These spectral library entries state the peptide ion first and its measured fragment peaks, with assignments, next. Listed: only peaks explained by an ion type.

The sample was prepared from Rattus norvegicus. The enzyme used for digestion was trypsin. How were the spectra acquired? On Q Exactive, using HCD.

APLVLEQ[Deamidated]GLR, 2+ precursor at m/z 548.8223
928.549|0.54 y8
815.462|0.74 y7
716.394|1.00 y6
603.310|0.46 y5
513.304|0.09 y9++
474.267|0.24 y4
381.250|0.13 b4
353.255|0.21 a4
345.226|0.12 y3
310.212|0.16 internal PLV
282.181|0.46 b3
175.119|0.59 y1
169.097|0.69 b2
158.092|0.09 y1-NH3
141.102|0.43 a2
How sure: confident